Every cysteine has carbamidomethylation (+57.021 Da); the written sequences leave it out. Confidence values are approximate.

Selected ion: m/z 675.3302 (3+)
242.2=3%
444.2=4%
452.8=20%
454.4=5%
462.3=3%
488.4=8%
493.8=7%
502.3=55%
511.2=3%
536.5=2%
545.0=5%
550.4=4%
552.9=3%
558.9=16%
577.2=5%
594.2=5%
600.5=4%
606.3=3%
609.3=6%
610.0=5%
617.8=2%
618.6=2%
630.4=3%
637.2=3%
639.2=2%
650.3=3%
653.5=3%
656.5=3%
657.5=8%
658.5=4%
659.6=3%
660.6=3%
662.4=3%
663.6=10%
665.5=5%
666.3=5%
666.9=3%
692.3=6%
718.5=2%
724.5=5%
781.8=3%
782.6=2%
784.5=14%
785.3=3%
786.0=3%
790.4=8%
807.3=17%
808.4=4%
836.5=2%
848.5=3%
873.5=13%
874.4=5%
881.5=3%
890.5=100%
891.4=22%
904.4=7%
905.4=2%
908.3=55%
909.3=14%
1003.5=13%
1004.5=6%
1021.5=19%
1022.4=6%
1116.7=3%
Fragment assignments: 462.3: y4; 577.2: y5; 692.3: y6; 807.3: y7; 908.3: y8; 1021.5: y9; 511.2: y9(2+); 617.8: y11(2+); 606.3: b6; 790.4: b8; 904.4: b9; 452.8: b9(2+); 502.3: b10(2+); 1116.7: b11; 558.9: b11(2+); 666.9: b13(2+); 724.5: b14(2+); 1003.5: b10 or y9-18; 808.4: y7 iso1; 905.4: b9 iso1; 909.3: y8 iso1; 1022.4: y9 iso1
Assignment: PANSHVALNVITDDDGTER
Estimated probability: 99%
Monoisotopic mass: 2022.9607 Da
Backbone bonds with an ion: 9 of 18
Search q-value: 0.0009
Observed mass: 2022.969 Da
Order taken from the database: P1-V6, A7-L8, G16-R19

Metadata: The origin of the sample is Mycobacterium tuberculosis variant bovis BCG. The sample: strain: BCG; material: membrane vesicles; extract: SDS-PAGE in-gel tryptic digest. The digesting enzyme was trypsin. Acquired on LTQ Orbitrap Velos Pro. The fragment scans are low resolution (about ±0.5 m/z).